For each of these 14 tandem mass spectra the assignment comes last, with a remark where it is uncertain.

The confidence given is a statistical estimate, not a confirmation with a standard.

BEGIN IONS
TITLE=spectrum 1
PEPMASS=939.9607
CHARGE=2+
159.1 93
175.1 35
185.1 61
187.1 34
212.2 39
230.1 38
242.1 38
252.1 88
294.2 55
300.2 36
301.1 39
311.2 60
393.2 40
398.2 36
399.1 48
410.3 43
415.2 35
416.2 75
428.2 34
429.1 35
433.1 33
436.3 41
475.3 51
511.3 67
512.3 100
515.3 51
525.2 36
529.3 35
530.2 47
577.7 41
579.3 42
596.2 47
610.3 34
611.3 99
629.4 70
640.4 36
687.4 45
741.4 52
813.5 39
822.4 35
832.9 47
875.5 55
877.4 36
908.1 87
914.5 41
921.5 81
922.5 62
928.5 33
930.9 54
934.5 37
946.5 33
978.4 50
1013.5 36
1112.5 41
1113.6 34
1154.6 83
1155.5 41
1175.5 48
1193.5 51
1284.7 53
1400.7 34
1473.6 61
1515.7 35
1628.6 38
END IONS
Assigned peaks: nothing assigned
Sequence: unknown

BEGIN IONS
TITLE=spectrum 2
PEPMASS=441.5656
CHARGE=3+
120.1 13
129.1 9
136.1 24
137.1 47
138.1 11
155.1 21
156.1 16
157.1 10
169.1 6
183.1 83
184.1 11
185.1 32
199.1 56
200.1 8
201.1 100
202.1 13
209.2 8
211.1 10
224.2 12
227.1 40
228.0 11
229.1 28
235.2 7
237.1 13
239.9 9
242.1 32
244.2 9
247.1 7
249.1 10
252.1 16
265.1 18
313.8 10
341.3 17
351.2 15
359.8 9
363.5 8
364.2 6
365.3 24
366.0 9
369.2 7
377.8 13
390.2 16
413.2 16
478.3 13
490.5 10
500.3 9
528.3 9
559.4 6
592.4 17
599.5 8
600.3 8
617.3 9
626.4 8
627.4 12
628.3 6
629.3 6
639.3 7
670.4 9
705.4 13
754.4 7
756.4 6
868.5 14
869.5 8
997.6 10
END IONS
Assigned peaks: 136.1 is imm(Y) | 137.1 is y(1)-H2O | 155.1 is y(1) | 201.1 is a(2) | 211.1 is b(2)-H2O | 224.2 is y(2)-H2O | 229.1 is b(2) | 239.9 is y(4)++ | 242.1 is y(2) | 341.3 is y(3) | 478.3 is y(4) | 592.4 is y(5) | 705.4 is y(6) | 868.5 is y(7) | 869.5 is y(7) 13C | 997.6 is y(8)
Sequence: EVPEYLNHVSK(+8), 99%

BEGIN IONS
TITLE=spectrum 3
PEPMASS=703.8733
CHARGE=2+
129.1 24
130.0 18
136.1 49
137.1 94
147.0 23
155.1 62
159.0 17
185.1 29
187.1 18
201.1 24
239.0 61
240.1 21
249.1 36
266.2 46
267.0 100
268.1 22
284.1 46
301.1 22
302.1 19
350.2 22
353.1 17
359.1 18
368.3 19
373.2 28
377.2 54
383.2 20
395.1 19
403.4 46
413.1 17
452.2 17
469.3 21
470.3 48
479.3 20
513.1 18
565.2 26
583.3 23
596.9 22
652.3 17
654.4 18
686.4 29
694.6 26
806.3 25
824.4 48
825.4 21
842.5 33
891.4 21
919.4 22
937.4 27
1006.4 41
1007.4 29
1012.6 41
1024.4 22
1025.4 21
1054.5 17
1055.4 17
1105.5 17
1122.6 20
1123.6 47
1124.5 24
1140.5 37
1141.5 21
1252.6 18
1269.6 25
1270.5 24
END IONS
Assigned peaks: 137.1 is y(1)-H2O | 155.1 is y(1) | 239.0 is a(2) | 249.1 is b(2)-H2O | 266.2 is y(2)-H2O | 267.0 is b(2) | 284.1 is y(2) | 377.2 is b(3)-H2O or b(7)++ | 383.2 is y(3) | 395.1 is b(3) | 452.2 is b(4) | 469.3 is b(9)++ or y(9)-H2O++ | 470.3 is y(4) | 565.2 is b(5) | 583.3 is y(5) | 652.3 is b(6) | 654.4 is y(6) | 806.3 is b(8)-H2O | 824.4 is b(8) | 842.5 is y(8) | 919.4 is b(9)-H2O | 937.4 is b(9) | 1006.4 is b(10)-H2O | 1012.6 is y(10) | 1024.4 is b(10) | 1105.5 is b(11)-H2O | 1122.6 is y(11)-H2O | 1123.6 is b(11) | 1124.5 is b(11) 13C | 1140.5 is y(11) | 1141.5 is y(11) 13C | 1252.6 is b(12) | 1269.6 is y(12) | 1270.5 is y(12) 13C
Sequence: HEQGLSTALSVEK(+8), 99%

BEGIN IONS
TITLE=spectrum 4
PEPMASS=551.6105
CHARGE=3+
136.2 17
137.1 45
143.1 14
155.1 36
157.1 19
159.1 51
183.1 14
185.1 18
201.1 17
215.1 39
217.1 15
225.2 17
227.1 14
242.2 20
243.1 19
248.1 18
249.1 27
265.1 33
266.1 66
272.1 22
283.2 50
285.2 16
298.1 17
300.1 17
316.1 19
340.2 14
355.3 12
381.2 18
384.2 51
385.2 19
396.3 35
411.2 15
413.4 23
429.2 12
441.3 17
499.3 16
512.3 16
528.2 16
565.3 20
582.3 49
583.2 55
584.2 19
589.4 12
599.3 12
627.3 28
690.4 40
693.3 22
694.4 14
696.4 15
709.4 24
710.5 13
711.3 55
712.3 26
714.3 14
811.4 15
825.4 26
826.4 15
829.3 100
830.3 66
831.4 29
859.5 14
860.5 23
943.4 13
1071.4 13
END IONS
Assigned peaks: 137.1 is y(1)-H2O | 155.1 is y(1) | 159.1 is imm(W) | 265.1 is y(2)-H2O | 266.1 is y(2)-NH3 | 283.2 is y(2) | 384.2 is b(3) | 385.2 is b(3) 13C | 396.3 is y(3) | 441.3 is b(4) | 512.3 is b(5) | 565.3 is y(4)-NH3 | 582.3 is y(4) | 627.3 is b(6) | 693.3 is y(5)-H2O | 711.3 is y(5) | 712.3 is y(5) 13C | 714.3 is b(7) | 829.3 is b(8) | 830.3 is b(8) 13C | 1071.4 is b(10)
Sequence: VFHGADSDIEWLQK(+8), 99%

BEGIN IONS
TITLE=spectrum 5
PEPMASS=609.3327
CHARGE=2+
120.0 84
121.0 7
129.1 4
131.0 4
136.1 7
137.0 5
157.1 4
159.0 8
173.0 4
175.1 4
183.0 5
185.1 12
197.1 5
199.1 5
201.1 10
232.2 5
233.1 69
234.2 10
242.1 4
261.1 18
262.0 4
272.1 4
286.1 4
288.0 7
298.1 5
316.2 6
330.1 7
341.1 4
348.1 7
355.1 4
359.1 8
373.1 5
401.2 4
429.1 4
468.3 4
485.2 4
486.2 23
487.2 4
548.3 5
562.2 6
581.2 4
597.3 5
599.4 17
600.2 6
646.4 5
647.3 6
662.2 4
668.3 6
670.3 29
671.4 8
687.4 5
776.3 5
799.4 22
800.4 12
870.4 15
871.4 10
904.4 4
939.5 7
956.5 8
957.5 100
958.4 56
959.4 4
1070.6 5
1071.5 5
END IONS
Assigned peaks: 185.1 is y(1) | 233.1 is a(2) | 261.1 is b(2) | 298.1 is y(2)-H2O | 316.2 is y(2) | 330.1 is b(3)-H2O | 348.1 is b(3) | 401.2 is b(4)-H2O | 429.1 is y(3) | 468.3 is y(4)-H2O | 486.2 is y(4) | 487.2 is y(4) 13C | 548.3 is b(5) | 599.4 is y(5) | 600.2 is y(5) 13C | 670.3 is y(6) | 671.4 is y(6) 13C | 799.4 is y(7) | 800.4 is y(7) 13C | 870.4 is y(8) | 871.4 is y(8) 13C | 939.5 is y(9)-H2O | 957.5 is y(9) | 958.4 is y(9) 13C | 1070.6 is y(10)
Sequence: FLSAEAIGIMR(+10), 99%

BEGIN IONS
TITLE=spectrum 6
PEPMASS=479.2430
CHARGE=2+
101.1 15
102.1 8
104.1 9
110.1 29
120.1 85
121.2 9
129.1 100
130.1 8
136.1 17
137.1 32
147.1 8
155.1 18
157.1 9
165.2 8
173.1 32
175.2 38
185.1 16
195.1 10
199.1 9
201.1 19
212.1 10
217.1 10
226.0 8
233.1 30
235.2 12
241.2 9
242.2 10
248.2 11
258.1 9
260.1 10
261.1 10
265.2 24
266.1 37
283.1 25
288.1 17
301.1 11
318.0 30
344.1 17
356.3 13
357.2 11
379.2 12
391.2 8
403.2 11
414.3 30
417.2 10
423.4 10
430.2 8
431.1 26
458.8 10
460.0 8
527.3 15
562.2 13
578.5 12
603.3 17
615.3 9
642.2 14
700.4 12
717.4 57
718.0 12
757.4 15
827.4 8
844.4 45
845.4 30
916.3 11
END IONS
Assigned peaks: 104.1 is imm(M) | 137.1 is y(1)-H2O | 155.1 is y(1) | 173.1 is a(2) | 201.1 is b(2) | 265.2 is y(2)-H2O | 266.1 is y(2)-NH3 | 283.1 is y(2) | 288.1 is a(3) | 379.2 is y(6)++ | 414.3 is y(3) | 431.1 is b(4) | 527.3 is y(4) | 757.4 is y(6) | 827.4 is y(7)-NH3 | 844.4 is y(7) | 845.4 is y(7) 13C
Sequence: ISDDLMQK(+8), 99%

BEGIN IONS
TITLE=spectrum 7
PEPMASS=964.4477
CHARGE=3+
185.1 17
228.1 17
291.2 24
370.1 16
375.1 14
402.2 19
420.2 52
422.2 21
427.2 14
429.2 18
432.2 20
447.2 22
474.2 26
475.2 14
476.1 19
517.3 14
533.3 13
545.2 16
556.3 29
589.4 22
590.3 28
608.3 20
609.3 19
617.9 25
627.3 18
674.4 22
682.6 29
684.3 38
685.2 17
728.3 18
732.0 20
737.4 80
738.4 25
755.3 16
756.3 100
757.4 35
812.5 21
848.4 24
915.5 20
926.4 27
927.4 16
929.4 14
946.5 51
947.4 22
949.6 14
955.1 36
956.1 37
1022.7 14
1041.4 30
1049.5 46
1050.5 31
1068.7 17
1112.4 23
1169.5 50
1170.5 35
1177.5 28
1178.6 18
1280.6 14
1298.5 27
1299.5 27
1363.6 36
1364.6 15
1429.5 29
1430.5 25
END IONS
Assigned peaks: 185.1 is y(1) | 370.1 is y(3) | 375.1 is b(3)-NH3 | 427.2 is b(7)++ | 556.3 is y(5) | 589.4 is b(10)++ | 617.9 is b(11)++ | 627.3 is y(6) | 682.6 is b(12)++ | 684.3 is y(7) | 685.2 is y(7) 13C | 728.3 is a(6) | 732.0 is b(13)++ | 756.3 is b(6) | 757.4 is b(6) 13C | 812.5 is y(8) | 926.4 is y(9) | 927.4 is y(9) 13C | 1041.4 is y(10) | 1049.5 is b(9) | 1050.5 is b(9) 13C | 1068.7 is y(21)++ | 1112.4 is y(11) | 1169.5 is y(12) | 1170.5 is y(12) 13C | 1177.5 is b(10) | 1178.6 is b(10) 13C | 1298.5 is y(13) | 1299.5 is y(13) 13C | 1363.6 is b(12) | 1364.6 is b(12) 13C | 1429.5 is y(14) | 1430.5 is y(14) 13C
Sequence: R(+10)PQYSNPPVQGEVMEGADNQGAGEQGR(+10), 99%

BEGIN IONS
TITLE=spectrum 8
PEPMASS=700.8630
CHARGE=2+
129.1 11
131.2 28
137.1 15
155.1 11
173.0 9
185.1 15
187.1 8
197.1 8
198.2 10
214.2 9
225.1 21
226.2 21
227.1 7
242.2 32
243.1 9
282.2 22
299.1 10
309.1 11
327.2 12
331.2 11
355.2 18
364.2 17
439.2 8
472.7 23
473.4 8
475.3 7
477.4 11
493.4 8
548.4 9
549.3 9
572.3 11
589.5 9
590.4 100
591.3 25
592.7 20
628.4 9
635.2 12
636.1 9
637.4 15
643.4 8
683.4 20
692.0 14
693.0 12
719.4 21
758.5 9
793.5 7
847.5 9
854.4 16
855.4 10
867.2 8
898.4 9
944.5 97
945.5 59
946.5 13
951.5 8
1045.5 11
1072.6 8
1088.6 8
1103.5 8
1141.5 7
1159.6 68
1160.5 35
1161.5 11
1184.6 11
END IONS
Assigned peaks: 185.1 is y(1) | 214.2 is a(2) | 225.1 is b(2)-NH3 | 242.2 is b(2) | 282.2 is y(2) or b(3)-NH3 | 299.1 is b(3) | 439.2 is b(5)-H2O | 472.7 is y(8)++ | 475.3 is y(4)-H2O | 493.4 is y(4) | 572.3 is y(5)-H2O | 590.4 is y(5) | 591.3 is y(5) 13C | 692.0 is precursor-H2O++ | 719.4 is y(6) | 793.5 is b(8)-H2O | 847.5 is y(7) | 944.5 is y(8) | 945.5 is y(8) 13C | 1045.5 is y(9) | 1141.5 is y(11)-H2O | 1159.6 is y(11) | 1160.5 is y(11) 13C
Sequence: LQGGTPQEPPNPR(+10), 99%

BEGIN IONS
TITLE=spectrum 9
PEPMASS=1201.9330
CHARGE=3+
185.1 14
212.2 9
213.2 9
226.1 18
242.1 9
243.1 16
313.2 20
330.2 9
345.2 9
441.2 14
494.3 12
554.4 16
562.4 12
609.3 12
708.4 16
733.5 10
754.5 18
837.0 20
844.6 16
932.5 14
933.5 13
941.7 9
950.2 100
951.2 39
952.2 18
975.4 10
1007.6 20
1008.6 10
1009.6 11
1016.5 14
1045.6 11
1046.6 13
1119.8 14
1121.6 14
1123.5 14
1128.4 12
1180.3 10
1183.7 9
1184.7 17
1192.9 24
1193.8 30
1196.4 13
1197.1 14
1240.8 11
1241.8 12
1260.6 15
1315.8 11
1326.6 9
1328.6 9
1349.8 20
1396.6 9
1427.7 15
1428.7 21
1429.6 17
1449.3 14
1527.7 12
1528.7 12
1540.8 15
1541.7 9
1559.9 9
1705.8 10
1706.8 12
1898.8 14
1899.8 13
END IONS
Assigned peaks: 226.1 is y(2) or b(2)-NH3 | 243.1 is b(2) | 313.2 is y(3) | 441.2 is y(4) | 494.3 is b(4) | 554.4 is y(5) | 562.4 is b(10)++ | 609.3 is b(5) | 708.4 is b(6) | 754.5 is y(7) | 844.6 is y(15)++ or b(15)-H2O++ | 950.2 is y(17)++ | 1007.6 is y(18)++ | 1016.5 is y(9) | 1123.5 is b(10) | 1128.4 is y(20)++ | 1184.7 is y(21)++ | 1260.6 is y(11) | 1540.8 is y(14) | 1541.7 is y(14) 13C | 1705.8 is b(15) | 1706.8 is b(15) 13C
Sequence: NQK(+8)DDVAQTDLLQIDPNFGSK(+8)EDFDSLLQSAK(+8), 99%

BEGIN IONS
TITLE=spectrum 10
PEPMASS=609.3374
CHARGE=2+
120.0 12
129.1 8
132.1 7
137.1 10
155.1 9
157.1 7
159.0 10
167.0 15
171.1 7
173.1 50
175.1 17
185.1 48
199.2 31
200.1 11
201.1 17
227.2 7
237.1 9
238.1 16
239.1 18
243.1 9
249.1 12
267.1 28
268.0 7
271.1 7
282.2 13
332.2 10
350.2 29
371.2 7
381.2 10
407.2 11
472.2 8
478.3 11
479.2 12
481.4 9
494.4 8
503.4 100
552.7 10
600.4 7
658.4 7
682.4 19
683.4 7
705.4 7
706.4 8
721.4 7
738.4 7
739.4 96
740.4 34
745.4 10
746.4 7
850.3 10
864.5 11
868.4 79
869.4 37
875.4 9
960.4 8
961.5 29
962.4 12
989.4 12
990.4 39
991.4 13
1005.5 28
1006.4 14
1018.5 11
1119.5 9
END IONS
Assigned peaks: 159.0 is imm(W) | 167.0 is y(1)-H2O | 185.1 is y(1) or a(2) | 332.2 is b(3)-H2O | 350.2 is b(3) | 371.2 is y(2) | 472.2 is y(3) | 479.2 is b(4) | 494.4 is y(8)-H2O++ | 503.4 is y(8)++ | 552.7 is y(9)++ | 600.4 is precursor-H2O++ | 682.4 is y(5) | 683.4 is y(5) 13C | 721.4 is y(6)-H2O | 739.4 is y(6) | 740.4 is y(6) 13C | 746.4 is b(7) | 868.4 is y(7) | 869.4 is y(7) 13C | 1005.5 is y(8) | 1006.4 is y(8) 13C
Sequence: LVHEGPLTWR(+10), 99%

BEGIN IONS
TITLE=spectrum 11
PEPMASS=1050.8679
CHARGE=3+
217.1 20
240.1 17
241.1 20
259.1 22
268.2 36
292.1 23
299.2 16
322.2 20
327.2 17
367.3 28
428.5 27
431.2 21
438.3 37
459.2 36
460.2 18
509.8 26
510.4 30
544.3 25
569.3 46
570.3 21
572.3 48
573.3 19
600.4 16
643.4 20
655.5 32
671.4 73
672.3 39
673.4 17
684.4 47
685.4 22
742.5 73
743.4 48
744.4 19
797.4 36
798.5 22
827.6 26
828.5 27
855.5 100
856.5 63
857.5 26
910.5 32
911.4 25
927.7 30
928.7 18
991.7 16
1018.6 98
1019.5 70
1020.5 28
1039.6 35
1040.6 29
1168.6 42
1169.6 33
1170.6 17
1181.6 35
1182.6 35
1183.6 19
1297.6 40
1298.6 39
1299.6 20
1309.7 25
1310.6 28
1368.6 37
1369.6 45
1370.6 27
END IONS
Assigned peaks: 268.2 is y(2) | 322.2 is b(3) | 367.3 is y(3) | 428.5 is b(8)++ | 431.2 is a(4) | 438.3 is y(4) | 459.2 is b(4) | 509.8 is b(9)++ | 544.3 is a(5) | 569.3 is y(5) | 570.3 is y(5) 13C | 572.3 is b(5) | 573.3 is b(5) 13C | 643.4 is a(6) | 655.5 is b(11)++ | 671.4 is b(6) | 672.3 is b(6) 13C | 684.4 is y(6) | 685.4 is y(6) 13C | 742.5 is b(7) | 797.4 is y(7) | 798.5 is y(7) 13C | 855.5 is b(8) | 856.5 is b(8) 13C | 910.5 is y(8) | 927.7 is b(16)++ | 1018.6 is b(9) | 1019.5 is b(9) 13C | 1039.6 is y(9) | 1040.6 is y(9) 13C | 1168.6 is y(10) | 1169.6 is y(10) 13C | 1181.6 is b(10) | 1297.6 is y(11) | 1298.6 is y(11) 13C | 1309.7 is b(11) | 1368.6 is y(12)
Sequence: LAHHLVALYYQSEEQAEEELLDMAVLK(+8), 99%

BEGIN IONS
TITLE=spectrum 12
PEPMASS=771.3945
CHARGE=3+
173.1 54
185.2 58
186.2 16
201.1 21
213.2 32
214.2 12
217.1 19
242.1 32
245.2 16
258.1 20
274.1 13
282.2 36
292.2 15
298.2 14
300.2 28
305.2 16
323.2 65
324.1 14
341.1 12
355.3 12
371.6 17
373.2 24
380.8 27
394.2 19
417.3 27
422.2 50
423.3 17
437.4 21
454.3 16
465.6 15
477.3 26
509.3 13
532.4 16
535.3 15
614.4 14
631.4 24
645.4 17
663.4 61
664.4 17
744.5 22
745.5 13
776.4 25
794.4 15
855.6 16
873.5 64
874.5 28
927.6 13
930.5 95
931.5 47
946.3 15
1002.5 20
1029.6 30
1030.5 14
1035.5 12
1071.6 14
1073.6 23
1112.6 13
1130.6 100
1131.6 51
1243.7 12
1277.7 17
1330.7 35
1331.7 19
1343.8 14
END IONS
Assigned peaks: 292.2 is y(2) | 305.2 is b(3)-H2O | 323.2 is b(3) | 380.8 is b(8)++ | 394.2 is a(4) | 422.2 is b(4) | 423.3 is b(4) 13C | 437.4 is y(9)++ | 454.3 is b(9)++ | 477.3 is y(5) | 645.4 is y(7)-H2O or b(7)-H2O | 663.4 is y(7) or b(7) | 776.4 is y(8) | 873.5 is y(9) | 874.5 is y(9) 13C | 930.5 is y(10) | 931.5 is y(10) 13C | 946.3 is y(19)++ | 1029.6 is y(11) | 1030.5 is y(11) 13C | 1035.5 is b(10) | 1112.6 is y(12)-H2O | 1130.6 is y(12) | 1131.6 is y(12) 13C | 1277.7 is y(13)
Sequence: GQHVPGSPFQFTVGPLGEGGAHK(+8), 99%

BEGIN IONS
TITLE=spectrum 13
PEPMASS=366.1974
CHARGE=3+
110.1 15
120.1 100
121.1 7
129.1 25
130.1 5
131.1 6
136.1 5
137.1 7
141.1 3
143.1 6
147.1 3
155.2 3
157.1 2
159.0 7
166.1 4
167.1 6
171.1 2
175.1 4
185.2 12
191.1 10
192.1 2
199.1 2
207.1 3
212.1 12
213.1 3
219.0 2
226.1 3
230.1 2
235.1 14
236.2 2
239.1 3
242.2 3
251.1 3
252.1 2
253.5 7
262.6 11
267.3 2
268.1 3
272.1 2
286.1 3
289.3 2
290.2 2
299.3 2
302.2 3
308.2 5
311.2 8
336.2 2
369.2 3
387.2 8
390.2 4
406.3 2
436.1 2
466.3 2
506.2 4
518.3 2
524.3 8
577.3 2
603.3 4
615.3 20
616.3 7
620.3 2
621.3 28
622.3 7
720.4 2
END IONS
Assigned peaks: 110.1 is imm(H) | 120.1 is imm(F) | 185.2 is y(1) | 191.1 is a(2) | 219.0 is b(2) | 262.6 is y(4)++ | 286.1 is y(2) | 311.2 is y(5)++ | 524.3 is y(4) | 621.3 is y(5) | 622.3 is y(5) 13C | 720.4 is y(6)
Sequence: FASAVPHTTR(+10), 99%

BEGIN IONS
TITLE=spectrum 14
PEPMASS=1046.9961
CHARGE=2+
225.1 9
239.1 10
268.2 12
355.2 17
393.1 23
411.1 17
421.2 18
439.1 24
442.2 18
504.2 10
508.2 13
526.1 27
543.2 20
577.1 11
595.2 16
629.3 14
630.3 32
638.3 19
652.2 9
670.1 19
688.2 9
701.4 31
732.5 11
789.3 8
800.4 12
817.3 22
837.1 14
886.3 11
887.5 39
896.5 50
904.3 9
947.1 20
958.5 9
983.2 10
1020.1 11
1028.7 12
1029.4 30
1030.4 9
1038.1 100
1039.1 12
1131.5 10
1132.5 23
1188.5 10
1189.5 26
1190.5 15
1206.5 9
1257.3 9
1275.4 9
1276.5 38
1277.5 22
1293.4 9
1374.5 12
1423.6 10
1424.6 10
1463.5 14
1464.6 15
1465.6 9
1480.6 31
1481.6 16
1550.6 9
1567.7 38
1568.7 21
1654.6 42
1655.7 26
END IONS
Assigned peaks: 268.2 is y(2) | 355.2 is y(3) | 411.1 is a(4) | 421.2 is b(4)-H2O | 439.1 is b(4) | 442.2 is y(4) | 508.2 is b(5)-H2O | 526.1 is b(5) | 543.2 is y(5) | 595.2 is b(6)-H2O | 630.3 is y(6) | 652.2 is b(7)-H2O | 670.1 is b(7) | 701.4 is y(7) | 789.3 is a(8) | 800.4 is y(8) | 817.3 is b(8) | 886.3 is b(9)-H2O | 887.5 is y(9) | 896.5 is y(19)++ | 904.3 is b(9) | 947.1 is y(20)++ | 958.5 is y(10) | 1038.1 is precursor-H2O++ | 1132.5 is y(12) | 1188.5 is b(13)-H2O | 1189.5 is y(13) | 1190.5 is y(13) 13C | 1206.5 is b(13) | 1275.4 is b(14)-H2O | 1276.5 is y(14) | 1277.5 is y(14) 13C | 1293.4 is b(14) | 1374.5 is b(15)-H2O | 1423.6 is y(15) | 1424.6 is y(15) 13C | 1463.5 is b(16) | 1464.6 is b(16) 13C | 1480.6 is y(16) | 1481.6 is y(16) 13C | 1550.6 is b(17) | 1567.7 is y(17) | 1568.7 is y(17) 13C | 1654.6 is y(18) | 1655.7 is y(18) 13C
Sequence: EATHSSGFSGSSASVASTSSIK(+8), 99%

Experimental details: The sample was sourced from Homo sapiens. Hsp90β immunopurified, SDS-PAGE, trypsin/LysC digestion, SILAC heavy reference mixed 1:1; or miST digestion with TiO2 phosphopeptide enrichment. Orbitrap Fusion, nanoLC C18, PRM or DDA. MS instrument: Orbitrap Fusion. The fragment scans are low resolution (about ±0.5 m/z).